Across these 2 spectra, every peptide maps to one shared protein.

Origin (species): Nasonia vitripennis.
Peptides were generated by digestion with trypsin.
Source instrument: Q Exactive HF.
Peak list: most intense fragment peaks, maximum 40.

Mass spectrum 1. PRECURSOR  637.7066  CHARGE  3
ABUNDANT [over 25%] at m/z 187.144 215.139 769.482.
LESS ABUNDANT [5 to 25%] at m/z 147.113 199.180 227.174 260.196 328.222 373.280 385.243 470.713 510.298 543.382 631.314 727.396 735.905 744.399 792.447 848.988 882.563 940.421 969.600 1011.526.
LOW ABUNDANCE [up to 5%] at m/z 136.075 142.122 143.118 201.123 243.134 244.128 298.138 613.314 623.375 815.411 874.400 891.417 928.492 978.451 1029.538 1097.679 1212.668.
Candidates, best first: {"TIIIEEDKSLPEAVLIK": "99%"}
Peak assignments:
147.113: y1
187.144: y3^2+
199.180: internal II-CO
201.123: internal SL
215.139: b2
227.174: internal II
243.134: internal IE
244.128: internal DK
260.196: y2
298.138: internal PEA
328.222: b3
373.280: y3
385.243: y7^2+
543.382: y5
623.375: internal PEAVLI
727.396: y13-NH3^2+
735.905: y13^2+
769.482: y7
792.447: y14^2+
848.988: y15^2+
882.563: y8
969.600: y9
1011.526: b9-H2O
1029.538: b9

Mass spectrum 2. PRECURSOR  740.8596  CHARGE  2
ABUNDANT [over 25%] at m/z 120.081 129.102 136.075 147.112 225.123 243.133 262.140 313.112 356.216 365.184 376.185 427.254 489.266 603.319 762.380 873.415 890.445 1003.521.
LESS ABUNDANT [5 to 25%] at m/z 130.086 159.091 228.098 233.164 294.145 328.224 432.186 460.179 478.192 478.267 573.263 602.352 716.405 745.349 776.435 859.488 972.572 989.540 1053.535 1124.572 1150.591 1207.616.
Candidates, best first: {"DGTGFLQC(cam)ILNDK": "99%"}
Peak assignments:
120.081: F immonium
129.102: y1-H2O
130.086: y1-NH3
147.112: y1
262.140: y2
313.112: b4-H2O
376.185: y3
460.179: b5-H2O
478.192: b5
489.266: y4
573.263: b6-H2O
602.352: y5
745.349: y6-NH3
762.380: y6
873.415: y7-NH3
890.445: y7
1003.521: y8
1150.591: y9
1207.616: y10

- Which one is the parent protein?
  Asparagine--tRNA ligase, cytoplasmic (100117945, A0A7M7Q0Y8).

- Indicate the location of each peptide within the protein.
  TIIIEEDKSLPEAVLIK (107-123), DGTGFLQCILNDK (158-170).

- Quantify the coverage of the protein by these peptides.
  Out of 555 residues, 30; that is 5%.